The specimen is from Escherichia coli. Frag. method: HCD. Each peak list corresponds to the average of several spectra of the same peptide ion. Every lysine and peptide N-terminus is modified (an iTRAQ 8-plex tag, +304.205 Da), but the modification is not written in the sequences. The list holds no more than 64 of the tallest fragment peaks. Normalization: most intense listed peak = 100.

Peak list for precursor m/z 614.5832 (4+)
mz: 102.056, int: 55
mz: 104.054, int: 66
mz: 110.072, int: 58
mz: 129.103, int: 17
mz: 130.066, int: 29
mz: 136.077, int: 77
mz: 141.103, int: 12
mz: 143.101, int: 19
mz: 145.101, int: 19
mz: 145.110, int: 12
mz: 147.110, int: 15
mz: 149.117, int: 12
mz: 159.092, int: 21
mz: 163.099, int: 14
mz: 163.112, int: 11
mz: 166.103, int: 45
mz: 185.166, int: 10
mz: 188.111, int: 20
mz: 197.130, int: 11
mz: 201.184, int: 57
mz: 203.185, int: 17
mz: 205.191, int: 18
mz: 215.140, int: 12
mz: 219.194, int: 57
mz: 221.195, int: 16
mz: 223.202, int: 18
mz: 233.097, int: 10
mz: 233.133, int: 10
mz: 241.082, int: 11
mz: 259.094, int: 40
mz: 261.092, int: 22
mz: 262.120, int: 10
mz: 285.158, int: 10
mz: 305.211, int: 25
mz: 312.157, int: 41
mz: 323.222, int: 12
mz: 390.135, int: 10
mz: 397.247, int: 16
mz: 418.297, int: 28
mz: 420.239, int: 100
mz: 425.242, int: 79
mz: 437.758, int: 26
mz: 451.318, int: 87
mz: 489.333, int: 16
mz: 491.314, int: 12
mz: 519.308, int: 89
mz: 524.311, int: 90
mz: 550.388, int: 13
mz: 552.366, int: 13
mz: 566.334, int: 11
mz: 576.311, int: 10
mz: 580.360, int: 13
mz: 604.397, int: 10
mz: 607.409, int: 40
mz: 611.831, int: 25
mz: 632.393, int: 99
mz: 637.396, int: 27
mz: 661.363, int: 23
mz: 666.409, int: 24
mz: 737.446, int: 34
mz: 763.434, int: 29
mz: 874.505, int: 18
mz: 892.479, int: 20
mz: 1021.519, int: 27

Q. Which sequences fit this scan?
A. DVLMEEIVANYHANTK [almost certain, 99%]

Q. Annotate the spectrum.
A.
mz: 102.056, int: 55 [immonium E]
mz: 104.054, int: 66 [immonium M]
mz: 110.072, int: 58 [immonium H]
mz: 129.103, int: 17 [unassigned]
mz: 130.066, int: 29 [unassigned]
mz: 136.077, int: 77 [immonium Y]
mz: 141.103, int: 12 [unassigned]
mz: 143.101, int: 19 [unassigned]
mz: 145.101, int: 19 [unassigned]
mz: 145.110, int: 12 [unassigned]
mz: 147.110, int: 15 [unassigned]
mz: 149.117, int: 12 [unassigned]
mz: 159.092, int: 21 [unassigned]
mz: 163.099, int: 14 [unassigned]
mz: 163.112, int: 11 [unassigned]
mz: 166.103, int: 45 [unassigned]
mz: 185.166, int: 10 [unassigned]
mz: 188.111, int: 20 [unassigned]
mz: 197.130, int: 11 [unassigned]
mz: 201.184, int: 57 [unassigned]
mz: 203.185, int: 17 [unassigned]
mz: 205.191, int: 18 [unassigned]
mz: 215.140, int: 12 [unassigned]
mz: 219.194, int: 57 [unassigned]
mz: 221.195, int: 16 [unassigned]
mz: 223.202, int: 18 [unassigned]
mz: 233.097, int: 10 [internal ME-28]
mz: 233.133, int: 10 [unassigned]
mz: 241.082, int: 11 [internal EE-18]
mz: 259.094, int: 40 [internal EE]
mz: 261.092, int: 22 [internal ME]
mz: 262.120, int: 10 [unassigned]
mz: 285.158, int: 10 [internal VAN]
mz: 305.211, int: 25 [intact tag]
mz: 312.157, int: 41 [unassigned]
mz: 323.222, int: 12 [unassigned]
mz: 390.135, int: 10 [internal MEE]
mz: 397.247, int: 16 [unassigned]
mz: 418.297, int: 28 [unassigned]
mz: 420.239, int: 100 [b1]
mz: 425.242, int: 79 [unassigned]
mz: 437.758, int: 26 [y5^2+]
mz: 451.318, int: 87 [y1]
mz: 489.333, int: 16 [unassigned]
mz: 491.314, int: 12 [a2]
mz: 519.308, int: 89 [b2]
mz: 524.311, int: 90 [unassigned]
mz: 550.388, int: 13 [unassigned]
mz: 552.366, int: 13 [y2]
mz: 566.334, int: 11 [unassigned]
mz: 576.311, int: 10 [y7^2+]
mz: 580.360, int: 13 [unassigned]
mz: 604.397, int: 10 [a3]
mz: 607.409, int: 40 [unassigned]
mz: 611.831, int: 25 [y8^2+]
mz: 632.393, int: 99 [b3]
mz: 637.396, int: 27 [unassigned]
mz: 661.363, int: 23 [y9^2+]
mz: 666.409, int: 24 [y3]
mz: 737.446, int: 34 [y4]
mz: 763.434, int: 29 [b4]
mz: 874.505, int: 18 [y5]
mz: 892.479, int: 20 [b5]
mz: 1021.519, int: 27 [b6]

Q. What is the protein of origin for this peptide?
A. Phosphate acetyltransferase (pta, P0A9M8), residues 85 to 100.

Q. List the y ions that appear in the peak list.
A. y1, y2, y3, y4, y5, y7, y8 and y9.

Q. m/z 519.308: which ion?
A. m/z: 519.308 | Ion: b2 | Description: the first 2 residues (DV), charge 1+